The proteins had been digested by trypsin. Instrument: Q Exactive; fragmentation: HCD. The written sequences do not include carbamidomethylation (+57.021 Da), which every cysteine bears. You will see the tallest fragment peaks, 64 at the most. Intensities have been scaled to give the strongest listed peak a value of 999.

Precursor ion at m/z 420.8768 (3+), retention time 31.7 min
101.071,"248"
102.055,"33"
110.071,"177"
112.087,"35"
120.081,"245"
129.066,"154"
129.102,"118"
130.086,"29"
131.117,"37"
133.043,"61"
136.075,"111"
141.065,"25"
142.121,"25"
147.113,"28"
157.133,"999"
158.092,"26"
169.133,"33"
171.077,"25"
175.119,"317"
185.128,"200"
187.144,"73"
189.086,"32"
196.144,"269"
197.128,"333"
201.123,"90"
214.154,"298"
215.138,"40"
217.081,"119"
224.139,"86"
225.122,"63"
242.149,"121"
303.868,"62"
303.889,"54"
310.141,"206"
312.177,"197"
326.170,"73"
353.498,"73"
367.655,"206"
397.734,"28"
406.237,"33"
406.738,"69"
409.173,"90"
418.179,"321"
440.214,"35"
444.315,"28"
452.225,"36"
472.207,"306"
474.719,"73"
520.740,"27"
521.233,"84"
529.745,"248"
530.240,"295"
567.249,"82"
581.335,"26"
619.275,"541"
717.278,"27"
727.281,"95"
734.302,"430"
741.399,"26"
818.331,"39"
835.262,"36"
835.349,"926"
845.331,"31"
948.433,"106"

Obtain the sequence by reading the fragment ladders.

Given a precursor m/z of 420.8768 and a charge of 3+, the neutral mass equals 1259.609 Da.

y series, C-terminal residue first, counted from water plus a proton (19.018):
y1 175.119: +156.101 = R
y2 312.177: +137.058 = H
y3 472.207: +160.030 = C(+57.02)
y4 619.275: +147.068 = F
y5 734.302: +115.027 = D
y6 835.349: +101.047 = T
y7 948.433: +113.084 = L/I
End of the y ladder to MH+: 312.18 = maybe R + R

Reading, N- to C-terminus: <gap 312.18>LTDFCHR (unresolved stretches are given as masses). Each L may be isoleucine.

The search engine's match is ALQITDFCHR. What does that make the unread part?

Gap 312.18 -> ALQ (312.180)
The peptide's calculated mass is 1259.608 Da.

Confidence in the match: 99%
Peak identities: imm(Q) = 101.071, imm(H) = 110.071, imm(R-17) = 112.087, imm(F) = 120.081, imm(C(cam)) = 133.043, a2 = 157.133, y1-17 = 158.092, y1 = 175.119, b2 = 185.128, IT-28 internal = 187.144, TD-28 internal = 189.086, IT-18 internal = 197.128, LQ-28 internal = 214.154, IT internal = 215.138, TD internal = 217.081, LQ internal = 242.149, y4^2+ = 310.141, y2 = 312.177, y5^2+ = 367.655, y6-18^2+ = 409.173, y6^2+ = 418.179, y3 = 472.207, y7^2+ = 474.719, y8-18^2+ = 529.745, y8-17^2+ = 530.240, y4 = 619.275, y5-17 = 717.278, y5 = 734.302, y6 = 835.349, y7 = 948.433